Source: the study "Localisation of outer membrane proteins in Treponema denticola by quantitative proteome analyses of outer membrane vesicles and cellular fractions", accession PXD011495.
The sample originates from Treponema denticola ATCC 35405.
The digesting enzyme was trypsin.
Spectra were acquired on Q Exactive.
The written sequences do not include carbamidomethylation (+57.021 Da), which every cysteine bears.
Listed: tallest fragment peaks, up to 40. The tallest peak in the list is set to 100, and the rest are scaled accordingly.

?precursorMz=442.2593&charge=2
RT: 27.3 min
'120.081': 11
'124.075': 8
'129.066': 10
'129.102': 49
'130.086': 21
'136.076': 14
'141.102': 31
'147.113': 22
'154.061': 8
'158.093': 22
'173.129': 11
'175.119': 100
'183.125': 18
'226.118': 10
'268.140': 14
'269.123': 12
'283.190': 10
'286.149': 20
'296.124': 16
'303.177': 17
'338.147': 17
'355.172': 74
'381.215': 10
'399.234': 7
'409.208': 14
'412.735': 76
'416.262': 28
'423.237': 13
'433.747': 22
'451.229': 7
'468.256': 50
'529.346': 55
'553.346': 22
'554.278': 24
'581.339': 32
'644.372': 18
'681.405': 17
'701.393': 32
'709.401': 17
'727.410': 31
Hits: {"(+26.02)-RGDIIQR": "90%"}
Modified residues: an acetaldehyde adduct on the N-terminus
Intensity explained: 59%
Bonds covered: 6 of 6
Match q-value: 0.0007
Protein match: TldD/PmbA family protein (TDE_2406, Q73JL2)
Taxon: Treponema denticola
Measured neutral mass: 882.504 Da
Residues the ladder does not order: none
Fragment assignments: {"y(1)": 175.12, "y(2)": 303.18, "y(3)": 416.26, "y(4)": 529.35, "y(5)": 644.37, "y(6)": 701.39, "b(1)": 183.13, "b(3)": 355.17, "b(4)": 468.26, "b(5)": 581.34, "b(6)": 709.40, "y(1)-17": 158.09, "y(2)-17": 286.15, "y(3)-17": 399.23, "b(3)-17": 338.15, "b(4)-17": 451.23, "b(4)-17^2": 226.12, "a(5)": 553.35, "a(6)": 681.41, "p-17^2": 433.75}